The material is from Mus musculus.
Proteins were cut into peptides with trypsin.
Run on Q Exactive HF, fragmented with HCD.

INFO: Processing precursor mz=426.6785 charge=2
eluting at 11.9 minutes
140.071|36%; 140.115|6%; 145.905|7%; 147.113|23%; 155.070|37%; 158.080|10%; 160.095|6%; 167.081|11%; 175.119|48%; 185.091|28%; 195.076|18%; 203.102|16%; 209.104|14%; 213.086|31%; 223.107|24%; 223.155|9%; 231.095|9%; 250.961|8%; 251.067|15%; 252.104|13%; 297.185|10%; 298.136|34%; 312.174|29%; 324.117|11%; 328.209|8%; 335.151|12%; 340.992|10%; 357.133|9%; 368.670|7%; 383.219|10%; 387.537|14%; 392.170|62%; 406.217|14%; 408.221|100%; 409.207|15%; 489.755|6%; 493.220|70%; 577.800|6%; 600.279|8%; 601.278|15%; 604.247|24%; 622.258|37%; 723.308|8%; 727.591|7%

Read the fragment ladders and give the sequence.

Precursor record: m/z 426.6785 | charge 2+ | neutral mass 851.342 Da.

y series read C-terminus first; origin at water plus a proton (19.018):
y1 175.119: +156.101 = R
y2 335.151: +160.032 = C(+57.02)
y3 392.170: +57.019 = G
y4 493.220: +101.050 = T
y5 622.258: +129.038 = E
y6 723.308: +101.050 = T
Mass difference, last y ion to MH+: 129.04 = E

This spectrum was matched to ETETGC[Carbamidomethyl]R, which has a computed mass of 851.344 Da.

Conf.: 0.99
Peak labels: y4 = 493.22, y3 = 392.17, y1 = 175.12, y5 = 622.26, b2-H2O = 213.09, y5-H2O = 604.25, a2 = 203.10, y2 = 335.15, b2 = 231.10, y6 = 723.31